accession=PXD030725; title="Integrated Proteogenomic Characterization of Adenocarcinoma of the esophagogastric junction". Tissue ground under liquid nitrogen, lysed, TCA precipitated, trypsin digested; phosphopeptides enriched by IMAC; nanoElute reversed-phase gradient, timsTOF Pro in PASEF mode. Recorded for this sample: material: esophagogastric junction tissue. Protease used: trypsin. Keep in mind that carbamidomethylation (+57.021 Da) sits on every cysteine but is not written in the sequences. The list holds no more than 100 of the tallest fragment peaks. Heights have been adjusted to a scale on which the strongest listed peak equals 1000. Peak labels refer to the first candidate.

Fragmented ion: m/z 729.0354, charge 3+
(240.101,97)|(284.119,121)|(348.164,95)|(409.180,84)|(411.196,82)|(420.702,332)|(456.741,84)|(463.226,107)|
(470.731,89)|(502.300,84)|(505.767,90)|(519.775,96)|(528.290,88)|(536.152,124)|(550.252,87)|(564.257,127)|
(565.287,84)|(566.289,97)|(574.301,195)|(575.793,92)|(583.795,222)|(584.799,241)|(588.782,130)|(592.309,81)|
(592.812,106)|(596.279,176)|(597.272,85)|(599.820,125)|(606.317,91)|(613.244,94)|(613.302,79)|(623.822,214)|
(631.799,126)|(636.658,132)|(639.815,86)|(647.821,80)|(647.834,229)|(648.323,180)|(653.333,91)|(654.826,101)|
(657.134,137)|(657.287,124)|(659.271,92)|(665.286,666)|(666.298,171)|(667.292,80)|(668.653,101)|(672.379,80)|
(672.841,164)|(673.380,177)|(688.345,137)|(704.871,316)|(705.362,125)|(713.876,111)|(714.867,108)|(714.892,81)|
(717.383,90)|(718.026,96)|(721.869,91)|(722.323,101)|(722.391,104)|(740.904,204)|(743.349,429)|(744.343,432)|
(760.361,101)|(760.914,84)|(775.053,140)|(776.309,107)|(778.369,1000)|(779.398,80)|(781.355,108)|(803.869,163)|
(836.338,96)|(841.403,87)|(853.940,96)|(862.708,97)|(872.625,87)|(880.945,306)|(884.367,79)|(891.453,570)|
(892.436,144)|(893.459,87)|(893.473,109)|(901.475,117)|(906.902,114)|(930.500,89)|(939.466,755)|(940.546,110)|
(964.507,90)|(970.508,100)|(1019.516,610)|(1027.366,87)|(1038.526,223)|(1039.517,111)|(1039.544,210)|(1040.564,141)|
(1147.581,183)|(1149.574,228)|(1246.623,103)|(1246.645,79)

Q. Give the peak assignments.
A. 463.226: y_4, 665.286: y_6, 778.369: y_7, 891.453: y_8, 1019.516: y_9, 1147.581: y_10, 574.301: y_10²⁺, 1246.645: y_11, 623.822: y_11²⁺, 411.196: b_4, 596.279: b_6, 743.349: b_7, 420.702: b_8²⁺, 939.466: b_9, 1038.526: b_10, 519.775: b_10²⁺, 583.795: b_11²⁺, 647.834: b_12²⁺, 760.914: b_14²⁺, 760.361: y_7-H2O, 565.287: y_10-H2O²⁺, 1149.574: b_11-NH3

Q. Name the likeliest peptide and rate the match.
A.
#1 SVSHANFPVVQQLLDSGVCK (confident, 99%)